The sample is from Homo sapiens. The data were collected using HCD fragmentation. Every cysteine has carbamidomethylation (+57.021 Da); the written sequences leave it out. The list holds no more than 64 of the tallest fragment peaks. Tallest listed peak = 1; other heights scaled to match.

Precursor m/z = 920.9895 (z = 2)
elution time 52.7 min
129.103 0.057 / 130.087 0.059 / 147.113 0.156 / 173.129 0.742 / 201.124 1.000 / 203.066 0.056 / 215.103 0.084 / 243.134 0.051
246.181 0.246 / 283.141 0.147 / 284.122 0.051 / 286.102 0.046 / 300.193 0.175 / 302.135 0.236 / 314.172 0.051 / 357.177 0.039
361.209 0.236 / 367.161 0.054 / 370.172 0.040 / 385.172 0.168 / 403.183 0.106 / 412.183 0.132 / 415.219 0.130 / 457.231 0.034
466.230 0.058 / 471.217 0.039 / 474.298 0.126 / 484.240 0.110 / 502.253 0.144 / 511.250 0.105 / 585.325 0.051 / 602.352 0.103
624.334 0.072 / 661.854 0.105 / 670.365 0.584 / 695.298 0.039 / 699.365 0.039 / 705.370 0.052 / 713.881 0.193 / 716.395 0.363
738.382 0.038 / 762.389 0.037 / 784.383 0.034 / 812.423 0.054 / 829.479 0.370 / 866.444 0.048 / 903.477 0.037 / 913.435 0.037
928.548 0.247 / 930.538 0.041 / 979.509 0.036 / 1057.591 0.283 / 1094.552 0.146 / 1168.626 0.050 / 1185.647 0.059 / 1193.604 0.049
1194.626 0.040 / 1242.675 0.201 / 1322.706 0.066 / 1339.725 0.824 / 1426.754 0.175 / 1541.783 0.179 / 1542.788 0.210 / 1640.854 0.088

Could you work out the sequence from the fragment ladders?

At charge 2+, a precursor m/z of 920.9895 gives a neutral mass of 1839.964 Da.

y series, C-terminal residue first, counted from water plus a proton (19.018):
y1 147.113: +128.095 = K
y2 246.181: +99.068 = V
y3 361.209: +115.028 = D
y5 602.352: +241.143 = maybe L/I + Q; order not shown
y6 716.395: +114.043 = N
y7 829.479: +113.084 = L/I
y8 928.548: +99.069 = V
y9 1057.591: +129.043 = E
y10 1185.647: +128.056 = Q
y11 1242.675: +57.028 = G
y12 1339.725: +97.050 = P
y13 1426.754: +87.029 = S
y14 1541.783: +115.029 = D
y15 1640.854: +99.071 = V
Step from the last y ion to MH+: 200.12 = maybe L/I + S, or T + V; order not shown

b ions, from the N-terminus, starting at a proton (1.007):
b2 201.124: +200.117 = maybe L/I + S, or T + V; order not shown
b3 300.193: +99.069 = V
b4 415.219: +115.026 = D
b5 502.253: +87.034 = S
b 784.383: +282.130 = an unassigned stretch
b 913.435: +129.052 = E

Putting the steps together: [200.117 Da]VDSPGQEVLN[241.143 Da]DVK. This is not a full sequence. L stands for leucine or isoleucine, which have the same mass.

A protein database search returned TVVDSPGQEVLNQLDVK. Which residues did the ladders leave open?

200.117 = TV (calculated 200.116)
241.143 = QL (calculated 241.143)
Its calculated mass is 1839.958 Da, and the precursor gives 1839.964.

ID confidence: 0.99
Peak assignments:
b2	201.124
y12	1339.725
a2	173.129
y12 2+	670.365
y7	829.479
y6	716.395
y9	1057.591
y8	928.548
y2	246.181
VDS internal	302.135
y3	361.209
y14 isotope	1542.788
y11	1242.675
y13 2+	713.881
y14	1541.783
b3	300.193
y13	1426.754
y1	147.113
PGQ internal	283.141
b5	502.253
PGQE internal	412.183
b4	415.219
b5-H2O	484.240
y12-NH3 2+	661.854
PGQEV internal	511.250
y5	602.352
y15	1640.854
VD internal	215.103
PGQEVL internal	624.334
y12-NH3	1322.706
y10	1185.647
y1-NH3	130.087
y1-H2O	129.103
DS internal	203.066
y15-NH3 2+	812.423
y13-NH3 2+	705.370
VVD internal	314.172
y5-NH3	585.325
y10-NH3	1168.626
SPGQ internal	370.172
NQLD internal	471.217
y6-NH3	699.365
QEV internal	357.177
b9	913.435
y14-H2O 2+	762.389
b8	784.383